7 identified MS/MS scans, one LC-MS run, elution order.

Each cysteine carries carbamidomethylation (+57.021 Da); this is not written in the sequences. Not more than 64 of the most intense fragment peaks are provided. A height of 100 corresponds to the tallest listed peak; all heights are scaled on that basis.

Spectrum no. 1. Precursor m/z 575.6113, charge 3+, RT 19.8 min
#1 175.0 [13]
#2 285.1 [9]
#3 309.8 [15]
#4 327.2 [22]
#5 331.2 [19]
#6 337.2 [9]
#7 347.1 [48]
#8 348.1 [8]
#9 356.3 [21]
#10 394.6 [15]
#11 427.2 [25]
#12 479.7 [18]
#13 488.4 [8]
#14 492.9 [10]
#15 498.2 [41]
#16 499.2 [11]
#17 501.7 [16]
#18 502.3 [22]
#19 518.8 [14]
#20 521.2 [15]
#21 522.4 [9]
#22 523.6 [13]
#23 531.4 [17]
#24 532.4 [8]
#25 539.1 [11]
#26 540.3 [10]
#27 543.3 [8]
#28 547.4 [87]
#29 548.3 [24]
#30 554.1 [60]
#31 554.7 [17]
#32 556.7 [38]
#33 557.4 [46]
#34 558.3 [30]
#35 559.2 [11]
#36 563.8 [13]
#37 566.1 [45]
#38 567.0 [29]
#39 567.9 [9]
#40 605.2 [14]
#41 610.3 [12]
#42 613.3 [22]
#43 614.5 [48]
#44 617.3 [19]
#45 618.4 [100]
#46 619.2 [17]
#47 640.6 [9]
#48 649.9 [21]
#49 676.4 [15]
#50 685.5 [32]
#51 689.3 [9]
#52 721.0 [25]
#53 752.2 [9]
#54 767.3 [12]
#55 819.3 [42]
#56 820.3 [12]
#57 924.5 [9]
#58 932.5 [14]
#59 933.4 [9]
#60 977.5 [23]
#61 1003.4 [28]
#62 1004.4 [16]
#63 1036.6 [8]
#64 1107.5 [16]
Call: AAAAAAADPGPGDAPTSASR
ID confidence: secure
Explained peaks:
#1 175.0 [13] (y(1))
#2 285.1 [9] (b(4))
#3 309.8 [15] (y(6)++)
#4 327.2 [22] (unassigned)
#5 331.2 [19] (unassigned)
#6 337.2 [9] (unassigned)
#7 347.1 [48] (unassigned)
#8 348.1 [8] (unassigned)
#9 356.3 [21] (b(5))
#10 394.6 [15] (unassigned)
#11 427.2 [25] (b(6))
#12 479.7 [18] (y(10)++)
#13 488.4 [8] (unassigned)
#14 492.9 [10] (unassigned)
#15 498.2 [41] (b(7))
#16 499.2 [11] (b(7) 13C)
#17 501.7 [16] (unassigned)
#18 502.3 [22] (unassigned)
#19 518.8 [14] (b(13)++)
#20 521.2 [15] (y(5))
#21 522.4 [9] (unassigned)
#22 523.6 [13] (unassigned)
#23 531.4 [17] (unassigned)
#24 532.4 [8] (unassigned)
#25 539.1 [11] (unassigned)
#26 540.3 [10] (unassigned)
#27 543.3 [8] (unassigned)
#28 547.4 [87] (unassigned)
#29 548.3 [24] (unassigned)
#30 554.1 [60] (b(14)++)
#31 554.7 [17] (unassigned)
#32 556.7 [38] (y(12)++)
#33 557.4 [46] (unassigned)
#34 558.3 [30] (unassigned)
#35 559.2 [11] (unassigned)
#36 563.8 [13] (unassigned)
#37 566.1 [45] (unassigned)
#38 567.0 [29] (unassigned)
#39 567.9 [9] (unassigned)
#40 605.2 [14] (unassigned)
#41 610.3 [12] (unassigned)
#42 613.3 [22] (b(8))
#43 614.5 [48] (y(13)++)
#44 617.3 [19] (unassigned)
#45 618.4 [100] (y(6))
#46 619.2 [17] (y(6) 13C)
#47 640.6 [9] (unassigned)
#48 649.9 [21] (y(14)++)
#49 676.4 [15] (unassigned)
#50 685.5 [32] (y(15)++)
#51 689.3 [9] (y(7))
#52 721.0 [25] (y(16)++)
#53 752.2 [9] (unassigned)
#54 767.3 [12] (unassigned)
#55 819.3 [42] (unassigned)
#56 820.3 [12] (unassigned)
#57 924.5 [9] (unassigned)
#58 932.5 [14] (unassigned)
#59 933.4 [9] (unassigned)
#60 977.5 [23] (unassigned)
#61 1003.4 [28] (unassigned)
#62 1004.4 [16] (unassigned)
#63 1036.6 [8] (b(13))
#64 1107.5 [16] (b(14))

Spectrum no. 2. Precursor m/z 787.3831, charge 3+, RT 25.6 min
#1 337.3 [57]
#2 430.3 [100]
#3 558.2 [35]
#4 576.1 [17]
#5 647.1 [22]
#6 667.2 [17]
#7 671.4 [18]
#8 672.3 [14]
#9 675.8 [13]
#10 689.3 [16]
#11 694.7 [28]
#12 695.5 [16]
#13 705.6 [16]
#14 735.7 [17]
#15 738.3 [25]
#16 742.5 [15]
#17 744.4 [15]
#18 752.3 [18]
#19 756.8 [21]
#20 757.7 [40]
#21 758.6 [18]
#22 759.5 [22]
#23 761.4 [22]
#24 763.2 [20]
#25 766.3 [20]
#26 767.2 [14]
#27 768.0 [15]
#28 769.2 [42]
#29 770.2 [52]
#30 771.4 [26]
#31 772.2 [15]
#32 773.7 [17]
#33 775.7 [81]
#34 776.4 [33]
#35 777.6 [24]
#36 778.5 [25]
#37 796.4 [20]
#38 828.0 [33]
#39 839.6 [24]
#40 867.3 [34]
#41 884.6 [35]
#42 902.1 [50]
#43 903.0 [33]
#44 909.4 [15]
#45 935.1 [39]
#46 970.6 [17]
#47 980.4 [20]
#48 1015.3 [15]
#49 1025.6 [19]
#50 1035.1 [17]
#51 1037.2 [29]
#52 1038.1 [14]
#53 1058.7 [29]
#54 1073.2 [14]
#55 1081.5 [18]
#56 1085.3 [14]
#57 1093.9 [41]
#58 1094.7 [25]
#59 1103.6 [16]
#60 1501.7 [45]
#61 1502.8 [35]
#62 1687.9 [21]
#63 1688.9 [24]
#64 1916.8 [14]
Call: GVASSRPAIWCNSDADNDRLR
ID confidence: probable
Explained peaks:
#1 337.3 [57] (y(5)++)
#2 430.3 [100] (y(7)++)
#3 558.2 [35] (b(6))
#4 576.1 [17] (unassigned)
#5 647.1 [22] (unassigned)
#6 667.2 [17] (unassigned)
#7 671.4 [18] (unassigned)
#8 672.3 [14] (unassigned)
#9 675.8 [13] (unassigned)
#10 689.3 [16] (unassigned)
#11 694.7 [28] (unassigned)
#12 695.5 [16] (unassigned)
#13 705.6 [16] (unassigned)
#14 735.7 [17] (unassigned)
#15 738.3 [25] (unassigned)
#16 742.5 [15] (b(14)-H2O++)
#17 744.4 [15] (unassigned)
#18 752.3 [18] (y(12)-H2O++)
#19 756.8 [21] (unassigned)
#20 757.7 [40] (unassigned)
#21 758.6 [18] (unassigned)
#22 759.5 [22] (unassigned)
#23 761.4 [22] (y(12)++)
#24 763.2 [20] (unassigned)
#25 766.3 [20] (unassigned)
#26 767.2 [14] (unassigned)
#27 768.0 [15] (unassigned)
#28 769.2 [42] (unassigned)
#29 770.2 [52] (unassigned)
#30 771.4 [26] (unassigned)
#31 772.2 [15] (unassigned)
#32 773.7 [17] (unassigned)
#33 775.7 [81] (unassigned)
#34 776.4 [33] (unassigned)
#35 777.6 [24] (unassigned)
#36 778.5 [25] (unassigned)
#37 796.4 [20] (unassigned)
#38 828.0 [33] (unassigned)
#39 839.6 [24] (b(9))
#40 867.3 [34] (unassigned)
#41 884.6 [35] (unassigned)
#42 902.1 [50] (y(15)++)
#43 903.0 [33] (unassigned)
#44 909.4 [15] (unassigned)
#45 935.1 [39] (unassigned)
#46 970.6 [17] (unassigned)
#47 980.4 [20] (y(16)++)
#48 1015.3 [15] (unassigned)
#49 1025.6 [19] (b(10))
#50 1035.1 [17] (unassigned)
#51 1037.2 [29] (b(19)++)
#52 1038.1 [14] (unassigned)
#53 1058.7 [29] (unassigned)
#54 1073.2 [14] (unassigned)
#55 1081.5 [18] (unassigned)
#56 1085.3 [14] (unassigned)
#57 1093.9 [41] (b(20)++)
#58 1094.7 [25] (unassigned)
#59 1103.6 [16] (unassigned)
#60 1501.7 [45] (b(14))
#61 1502.8 [35] (b(14) 13C)
#62 1687.9 [21] (unassigned)
#63 1688.9 [24] (unassigned)
#64 1916.8 [14] (b(18))

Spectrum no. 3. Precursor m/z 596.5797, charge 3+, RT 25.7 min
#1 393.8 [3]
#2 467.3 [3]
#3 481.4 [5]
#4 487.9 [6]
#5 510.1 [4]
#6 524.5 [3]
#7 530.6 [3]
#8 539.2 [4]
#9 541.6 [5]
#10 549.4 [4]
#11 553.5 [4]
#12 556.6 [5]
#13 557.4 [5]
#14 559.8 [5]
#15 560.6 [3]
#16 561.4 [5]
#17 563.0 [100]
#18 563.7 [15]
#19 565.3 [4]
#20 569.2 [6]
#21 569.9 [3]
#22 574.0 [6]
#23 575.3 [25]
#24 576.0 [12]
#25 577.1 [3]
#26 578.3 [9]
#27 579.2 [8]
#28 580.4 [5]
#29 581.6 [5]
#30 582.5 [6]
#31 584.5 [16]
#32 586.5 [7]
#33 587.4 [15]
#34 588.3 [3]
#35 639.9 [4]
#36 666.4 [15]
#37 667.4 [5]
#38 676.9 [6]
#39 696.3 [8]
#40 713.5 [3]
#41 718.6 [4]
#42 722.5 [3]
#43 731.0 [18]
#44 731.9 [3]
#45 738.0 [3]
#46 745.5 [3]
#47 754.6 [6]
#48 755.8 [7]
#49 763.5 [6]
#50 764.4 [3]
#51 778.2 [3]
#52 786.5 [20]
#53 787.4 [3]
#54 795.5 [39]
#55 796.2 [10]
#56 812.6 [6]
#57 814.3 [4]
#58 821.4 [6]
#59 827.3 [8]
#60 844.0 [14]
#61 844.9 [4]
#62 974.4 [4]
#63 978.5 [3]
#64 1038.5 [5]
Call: TPEEGYHFMADM[+15.9949]TDK
ID confidence: secure
Explained peaks:
#1 393.8 [3] (unassigned)
#2 467.3 [3] (unassigned)
#3 481.4 [5] (unassigned)
#4 487.9 [6] (unassigned)
#5 510.1 [4] (unassigned)
#6 524.5 [3] (unassigned)
#7 530.6 [3] (unassigned)
#8 539.2 [4] (unassigned)
#9 541.6 [5] (unassigned)
#10 549.4 [4] (unassigned)
#11 553.5 [4] (unassigned)
#12 556.6 [5] (unassigned)
#13 557.4 [5] (unassigned)
#14 559.8 [5] (unassigned)
#15 560.6 [3] (unassigned)
#16 561.4 [5] (unassigned)
#17 563.0 [100] (y(14)+++)
#18 563.7 [15] (unassigned)
#19 565.3 [4] (unassigned)
#20 569.2 [6] (unassigned)
#21 569.9 [3] (unassigned)
#22 574.0 [6] (unassigned)
#23 575.3 [25] (unassigned)
#24 576.0 [12] (unassigned)
#25 577.1 [3] (unassigned)
#26 578.3 [9] (unassigned)
#27 579.2 [8] (unassigned)
#28 580.4 [5] (unassigned)
#29 581.6 [5] (unassigned)
#30 582.5 [6] (unassigned)
#31 584.5 [16] (unassigned)
#32 586.5 [7] (unassigned)
#33 587.4 [15] (unassigned)
#34 588.3 [3] (unassigned)
#35 639.9 [4] (unassigned)
#36 666.4 [15] (y(11)++)
#37 667.4 [5] (unassigned)
#38 676.9 [6] (unassigned)
#39 696.3 [8] (y(6))
#40 713.5 [3] (unassigned)
#41 718.6 [4] (unassigned)
#42 722.5 [3] (unassigned)
#43 731.0 [18] (y(12)++)
#44 731.9 [3] (unassigned)
#45 738.0 [3] (unassigned)
#46 745.5 [3] (unassigned)
#47 754.6 [6] (unassigned)
#48 755.8 [7] (unassigned)
#49 763.5 [6] (unassigned)
#50 764.4 [3] (unassigned)
#51 778.2 [3] (unassigned)
#52 786.5 [20] (y(13)-H2O++)
#53 787.4 [3] (unassigned)
#54 795.5 [39] (y(13)++)
#55 796.2 [10] (unassigned)
#56 812.6 [6] (unassigned)
#57 814.3 [4] (b(7))
#58 821.4 [6] (unassigned)
#59 827.3 [8] (y(7))
#60 844.0 [14] (y(14)++)
#61 844.9 [4] (unassigned)
#62 974.4 [4] (y(8))
#63 978.5 [3] (unassigned)
#64 1038.5 [5] (unassigned)

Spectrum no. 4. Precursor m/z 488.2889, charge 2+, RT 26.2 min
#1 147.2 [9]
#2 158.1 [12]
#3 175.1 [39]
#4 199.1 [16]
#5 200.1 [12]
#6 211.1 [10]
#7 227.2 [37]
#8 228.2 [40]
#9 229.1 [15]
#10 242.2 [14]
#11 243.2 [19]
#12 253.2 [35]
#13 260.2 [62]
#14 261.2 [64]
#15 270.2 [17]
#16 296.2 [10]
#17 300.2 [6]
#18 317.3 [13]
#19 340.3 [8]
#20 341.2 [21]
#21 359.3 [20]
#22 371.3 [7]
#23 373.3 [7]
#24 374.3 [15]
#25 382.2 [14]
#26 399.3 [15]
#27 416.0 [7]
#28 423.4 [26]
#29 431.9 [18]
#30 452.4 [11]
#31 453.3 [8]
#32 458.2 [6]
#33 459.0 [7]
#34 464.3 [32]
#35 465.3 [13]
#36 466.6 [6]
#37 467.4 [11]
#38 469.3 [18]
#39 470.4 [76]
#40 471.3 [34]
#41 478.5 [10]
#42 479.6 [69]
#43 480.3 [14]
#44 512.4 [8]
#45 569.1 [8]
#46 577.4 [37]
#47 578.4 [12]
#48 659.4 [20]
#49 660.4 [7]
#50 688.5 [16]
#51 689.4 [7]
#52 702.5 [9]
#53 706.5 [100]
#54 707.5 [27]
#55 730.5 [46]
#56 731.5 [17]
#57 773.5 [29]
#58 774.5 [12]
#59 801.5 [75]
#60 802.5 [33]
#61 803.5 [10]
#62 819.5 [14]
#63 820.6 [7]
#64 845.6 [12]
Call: LRELFAAR
ID confidence: secure
Explained peaks:
#1 147.2 [9] (unassigned)
#2 158.1 [12] (y(1)-NH3)
#3 175.1 [39] (y(1))
#4 199.1 [16] (unassigned)
#5 200.1 [12] (unassigned)
#6 211.1 [10] (unassigned)
#7 227.2 [37] (unassigned)
#8 228.2 [40] (y(2)-H2O)
#9 229.1 [15] (unassigned)
#10 242.2 [14] (a(2))
#11 243.2 [19] (unassigned)
#12 253.2 [35] (b(2)-NH3)
#13 260.2 [62] (unassigned)
#14 261.2 [64] (unassigned)
#15 270.2 [17] (b(2))
#16 296.2 [10] (unassigned)
#17 300.2 [6] (y(3)-NH3)
#18 317.3 [13] (y(3))
#19 340.3 [8] (unassigned)
#20 341.2 [21] (unassigned)
#21 359.3 [20] (unassigned)
#22 371.3 [7] (a(3))
#23 373.3 [7] (unassigned)
#24 374.3 [15] (unassigned)
#25 382.2 [14] (b(3)-NH3)
#26 399.3 [15] (b(3))
#27 416.0 [7] (unassigned)
#28 423.4 [26] (unassigned)
#29 431.9 [18] (y(7)++)
#30 452.4 [11] (unassigned)
#31 453.3 [8] (unassigned)
#32 458.2 [6] (unassigned)
#33 459.0 [7] (unassigned)
#34 464.3 [32] (y(4))
#35 465.3 [13] (y(4) 13C)
#36 466.6 [6] (unassigned)
#37 467.4 [11] (unassigned)
#38 469.3 [18] (unassigned)
#39 470.4 [76] (unassigned)
#40 471.3 [34] (unassigned)
#41 478.5 [10] (unassigned)
#42 479.6 [69] (parent-H2O++)
#43 480.3 [14] (unassigned)
#44 512.4 [8] (b(4))
#45 569.1 [8] (unassigned)
#46 577.4 [37] (y(5))
#47 578.4 [12] (y(5) 13C)
#48 659.4 [20] (b(5))
#49 660.4 [7] (b(5) 13C)
#50 688.5 [16] (unassigned)
#51 689.4 [7] (unassigned)
#52 702.5 [9] (a(6))
#53 706.5 [100] (y(6))
#54 707.5 [27] (y(6) 13C)
#55 730.5 [46] (b(6))
#56 731.5 [17] (b(6) 13C)
#57 773.5 [29] (a(7))
#58 774.5 [12] (unassigned)
#59 801.5 [75] (b(7))
#60 802.5 [33] (b(7) 13C)
#61 803.5 [10] (unassigned)
#62 819.5 [14] (unassigned)
#63 820.6 [7] (unassigned)
#64 845.6 [12] (unassigned)

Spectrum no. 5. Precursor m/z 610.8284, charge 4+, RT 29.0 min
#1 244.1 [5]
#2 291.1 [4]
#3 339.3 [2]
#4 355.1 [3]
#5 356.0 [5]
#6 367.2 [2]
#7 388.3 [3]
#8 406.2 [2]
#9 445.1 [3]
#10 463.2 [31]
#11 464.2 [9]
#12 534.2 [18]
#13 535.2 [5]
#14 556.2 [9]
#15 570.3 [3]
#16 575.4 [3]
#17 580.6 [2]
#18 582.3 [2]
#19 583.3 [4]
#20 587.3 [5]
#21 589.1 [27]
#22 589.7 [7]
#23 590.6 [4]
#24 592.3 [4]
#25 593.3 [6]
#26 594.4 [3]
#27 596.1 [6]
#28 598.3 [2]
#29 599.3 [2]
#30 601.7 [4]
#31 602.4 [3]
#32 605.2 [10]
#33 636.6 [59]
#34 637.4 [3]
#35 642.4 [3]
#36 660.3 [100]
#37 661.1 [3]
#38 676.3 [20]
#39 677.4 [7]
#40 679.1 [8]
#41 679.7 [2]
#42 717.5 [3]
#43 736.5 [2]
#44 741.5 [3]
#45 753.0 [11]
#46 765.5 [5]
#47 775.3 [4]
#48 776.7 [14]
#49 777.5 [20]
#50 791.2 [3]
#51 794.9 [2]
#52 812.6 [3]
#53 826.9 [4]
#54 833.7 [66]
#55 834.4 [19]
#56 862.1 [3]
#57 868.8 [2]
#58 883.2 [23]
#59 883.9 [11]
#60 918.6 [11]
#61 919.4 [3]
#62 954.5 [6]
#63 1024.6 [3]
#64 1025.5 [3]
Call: ALGAAVHYAAVDKDAVIVAAAGDGSK
ID confidence: secure
Explained peaks:
#1 244.1 [5] (unassigned)
#2 291.1 [4] (y(3))
#3 339.3 [2] (unassigned)
#4 355.1 [3] (unassigned)
#5 356.0 [5] (unassigned)
#6 367.2 [2] (unassigned)
#7 388.3 [3] (unassigned)
#8 406.2 [2] (y(4))
#9 445.1 [3] (unassigned)
#10 463.2 [31] (y(5))
#11 464.2 [9] (y(5) 13C)
#12 534.2 [18] (y(6))
#13 535.2 [5] (y(6) 13C)
#14 556.2 [9] (b(17)+++)
#15 570.3 [3] (unassigned)
#16 575.4 [3] (unassigned)
#17 580.6 [2] (unassigned)
#18 582.3 [2] (unassigned)
#19 583.3 [4] (unassigned)
#20 587.3 [5] (unassigned)
#21 589.1 [27] (b(18)+++)
#22 589.7 [7] (unassigned)
#23 590.6 [4] (unassigned)
#24 592.3 [4] (unassigned)
#25 593.3 [6] (unassigned)
#26 594.4 [3] (unassigned)
#27 596.1 [6] (unassigned)
#28 598.3 [2] (unassigned)
#29 599.3 [2] (unassigned)
#30 601.7 [4] (unassigned)
#31 602.4 [3] (unassigned)
#32 605.2 [10] (y(7))
#33 636.6 [59] (b(20)+++)
#34 637.4 [3] (unassigned)
#35 642.4 [3] (unassigned)
#36 660.3 [100] (b(21)+++)
#37 661.1 [3] (unassigned)
#38 676.3 [20] (y(8))
#39 677.4 [7] (y(8) 13C)
#40 679.1 [8] (b(22)+++)
#41 679.7 [2] (unassigned)
#42 717.5 [3] (unassigned)
#43 736.5 [2] (unassigned)
#44 741.5 [3] (unassigned)
#45 753.0 [11] (y(24)+++)
#46 765.5 [5] (unassigned)
#47 775.3 [4] (y(9))
#48 776.7 [14] (b(16)++)
#49 777.5 [20] (unassigned)
#50 791.2 [3] (unassigned)
#51 794.9 [2] (unassigned)
#52 812.6 [3] (unassigned)
#53 826.9 [4] (unassigned)
#54 833.7 [66] (b(17)++)
#55 834.4 [19] (unassigned)
#56 862.1 [3] (unassigned)
#57 868.8 [2] (unassigned)
#58 883.2 [23] (b(18)++)
#59 883.9 [11] (unassigned)
#60 918.6 [11] (b(19)++)
#61 919.4 [3] (unassigned)
#62 954.5 [6] (unassigned)
#63 1024.6 [3] (b(11))
#64 1025.5 [3] (unassigned)

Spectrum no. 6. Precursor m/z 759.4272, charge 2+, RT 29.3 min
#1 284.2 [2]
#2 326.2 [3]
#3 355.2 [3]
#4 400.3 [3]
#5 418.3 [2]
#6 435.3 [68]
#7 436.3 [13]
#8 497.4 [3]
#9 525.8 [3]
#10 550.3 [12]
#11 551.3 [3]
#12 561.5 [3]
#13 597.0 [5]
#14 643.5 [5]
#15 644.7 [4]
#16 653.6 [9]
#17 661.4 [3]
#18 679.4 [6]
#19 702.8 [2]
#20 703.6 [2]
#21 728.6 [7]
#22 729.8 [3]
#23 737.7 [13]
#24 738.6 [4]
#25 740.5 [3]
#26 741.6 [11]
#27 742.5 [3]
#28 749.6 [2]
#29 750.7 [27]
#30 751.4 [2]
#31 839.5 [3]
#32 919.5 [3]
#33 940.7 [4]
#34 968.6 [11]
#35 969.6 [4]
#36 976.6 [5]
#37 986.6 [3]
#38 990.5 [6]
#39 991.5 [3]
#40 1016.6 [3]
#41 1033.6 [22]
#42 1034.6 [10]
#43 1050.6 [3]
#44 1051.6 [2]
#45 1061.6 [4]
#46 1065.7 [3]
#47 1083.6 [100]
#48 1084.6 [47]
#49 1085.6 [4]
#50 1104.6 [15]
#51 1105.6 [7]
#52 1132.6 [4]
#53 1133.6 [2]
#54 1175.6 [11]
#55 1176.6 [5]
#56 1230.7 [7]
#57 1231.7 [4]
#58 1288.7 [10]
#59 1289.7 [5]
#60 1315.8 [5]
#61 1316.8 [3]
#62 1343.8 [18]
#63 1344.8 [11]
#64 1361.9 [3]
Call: IVLAAGGTREDFLR
ID confidence: secure
Explained peaks:
#1 284.2 [2] (unassigned)
#2 326.2 [3] (b(3))
#3 355.2 [3] (unassigned)
#4 400.3 [3] (unassigned)
#5 418.3 [2] (y(3)-NH3)
#6 435.3 [68] (y(3))
#7 436.3 [13] (y(3) 13C)
#8 497.4 [3] (unassigned)
#9 525.8 [3] (y(9)++)
#10 550.3 [12] (y(4))
#11 551.3 [3] (y(4) 13C)
#12 561.5 [3] (unassigned)
#13 597.0 [5] (y(11)++)
#14 643.5 [5] (unassigned)
#15 644.7 [4] (unassigned)
#16 653.6 [9] (y(12)++)
#17 661.4 [3] (y(5)-H2O)
#18 679.4 [6] (y(5))
#19 702.8 [2] (unassigned)
#20 703.6 [2] (unassigned)
#21 728.6 [7] (unassigned)
#22 729.8 [3] (unassigned)
#23 737.7 [13] (unassigned)
#24 738.6 [4] (unassigned)
#25 740.5 [3] (unassigned)
#26 741.6 [11] (unassigned)
#27 742.5 [3] (unassigned)
#28 749.6 [2] (unassigned)
#29 750.7 [27] (parent-H2O++)
#30 751.4 [2] (unassigned)
#31 839.5 [3] (b(9))
#32 919.5 [3] (y(7)-NH3)
#33 940.7 [4] (unassigned)
#34 968.6 [11] (b(10))
#35 969.6 [4] (b(10) 13C)
#36 976.6 [5] (unassigned)
#37 986.6 [3] (unassigned)
#38 990.5 [6] (unassigned)
#39 991.5 [3] (unassigned)
#40 1016.6 [3] (unassigned)
#41 1033.6 [22] (y(9)-NH3)
#42 1034.6 [10] (y(9)-NH3 13C)
#43 1050.6 [3] (y(9))
#44 1051.6 [2] (y(9) 13C)
#45 1061.6 [4] (unassigned)
#46 1065.7 [3] (b(11)-H2O)
#47 1083.6 [100] (b(11))
#48 1084.6 [47] (b(11) 13C)
#49 1085.6 [4] (unassigned)
#50 1104.6 [15] (y(10)-NH3)
#51 1105.6 [7] (y(10)-NH3 13C)
#52 1132.6 [4] (unassigned)
#53 1133.6 [2] (unassigned)
#54 1175.6 [11] (y(11)-NH3)
#55 1176.6 [5] (y(11)-NH3 13C)
#56 1230.7 [7] (b(12))
#57 1231.7 [4] (b(12) 13C)
#58 1288.7 [10] (y(12)-NH3)
#59 1289.7 [5] (y(12)-NH3 13C)
#60 1315.8 [5] (a(13))
#61 1316.8 [3] (unassigned)
#62 1343.8 [18] (b(13))
#63 1344.8 [11] (b(13) 13C)
#64 1361.9 [3] (unassigned)

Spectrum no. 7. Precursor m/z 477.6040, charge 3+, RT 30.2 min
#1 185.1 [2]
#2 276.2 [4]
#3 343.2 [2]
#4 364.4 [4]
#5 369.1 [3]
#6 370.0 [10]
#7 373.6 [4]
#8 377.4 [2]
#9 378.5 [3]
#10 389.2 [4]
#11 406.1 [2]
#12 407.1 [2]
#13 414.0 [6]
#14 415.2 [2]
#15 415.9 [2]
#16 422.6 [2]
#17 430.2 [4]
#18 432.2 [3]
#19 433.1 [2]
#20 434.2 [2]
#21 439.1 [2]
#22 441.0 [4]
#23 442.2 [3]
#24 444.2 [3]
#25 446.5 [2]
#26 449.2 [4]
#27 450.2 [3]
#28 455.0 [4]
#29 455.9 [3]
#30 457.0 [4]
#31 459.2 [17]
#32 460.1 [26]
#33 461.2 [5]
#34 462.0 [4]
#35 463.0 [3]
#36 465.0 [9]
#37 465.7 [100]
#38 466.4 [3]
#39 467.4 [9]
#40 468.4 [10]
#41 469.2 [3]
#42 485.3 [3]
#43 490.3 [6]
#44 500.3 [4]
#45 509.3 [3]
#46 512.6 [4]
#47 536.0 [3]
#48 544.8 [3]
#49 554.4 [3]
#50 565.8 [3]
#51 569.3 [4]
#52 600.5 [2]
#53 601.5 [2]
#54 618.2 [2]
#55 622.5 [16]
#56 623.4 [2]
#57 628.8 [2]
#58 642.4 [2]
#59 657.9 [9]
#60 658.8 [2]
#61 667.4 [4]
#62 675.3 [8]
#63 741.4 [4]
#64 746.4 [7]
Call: AGTLAASIAGQTLTR
ID confidence: secure
Explained peaks:
#1 185.1 [2] (unassigned)
#2 276.2 [4] (y(2))
#3 343.2 [2] (unassigned)
#4 364.4 [4] (unassigned)
#5 369.1 [3] (unassigned)
#6 370.0 [10] (b(9)-H2O++)
#7 373.6 [4] (unassigned)
#8 377.4 [2] (unassigned)
#9 378.5 [3] (unassigned)
#10 389.2 [4] (y(3))
#11 406.1 [2] (unassigned)
#12 407.1 [2] (unassigned)
#13 414.0 [6] (unassigned)
#14 415.2 [2] (unassigned)
#15 415.9 [2] (unassigned)
#16 422.6 [2] (unassigned)
#17 430.2 [4] (unassigned)
#18 432.2 [3] (unassigned)
#19 433.1 [2] (unassigned)
#20 434.2 [2] (unassigned)
#21 439.1 [2] (unassigned)
#22 441.0 [4] (unassigned)
#23 442.2 [3] (unassigned)
#24 444.2 [3] (unassigned)
#25 446.5 [2] (unassigned)
#26 449.2 [4] (unassigned)
#27 450.2 [3] (unassigned)
#28 455.0 [4] (unassigned)
#29 455.9 [3] (unassigned)
#30 457.0 [4] (unassigned)
#31 459.2 [17] (unassigned)
#32 460.1 [26] (unassigned)
#33 461.2 [5] (unassigned)
#34 462.0 [4] (unassigned)
#35 463.0 [3] (unassigned)
#36 465.0 [9] (y(9)-H2O++)
#37 465.7 [100] (unassigned)
#38 466.4 [3] (unassigned)
#39 467.4 [9] (unassigned)
#40 468.4 [10] (unassigned)
#41 469.2 [3] (unassigned)
#42 485.3 [3] (b(6))
#43 490.3 [6] (y(4))
#44 500.3 [4] (unassigned)
#45 509.3 [3] (y(10)++)
#46 512.6 [4] (unassigned)
#47 536.0 [3] (unassigned)
#48 544.8 [3] (y(11)++)
#49 554.4 [3] (unassigned)
#50 565.8 [3] (unassigned)
#51 569.3 [4] (unassigned)
#52 600.5 [2] (unassigned)
#53 601.5 [2] (unassigned)
#54 618.2 [2] (unassigned)
#55 622.5 [16] (unassigned)
#56 623.4 [2] (unassigned)
#57 628.8 [2] (unassigned)
#58 642.4 [2] (unassigned)
#59 657.9 [9] (unassigned)
#60 658.8 [2] (unassigned)
#61 667.4 [4] (unassigned)
#62 675.3 [8] (y(6))
#63 741.4 [4] (unassigned)
#64 746.4 [7] (y(7))

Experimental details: Sample species: Mycobacterium tuberculosis variant bovis BCG. Sample conditions: strain: BCG; material: membrane vesicles; extract: SDS-PAGE in-gel tryptic digest. The digesting enzyme was trypsin. Acquired on LTQ Orbitrap Velos Pro. Expect fragment mass errors of up to 0.5 m/z.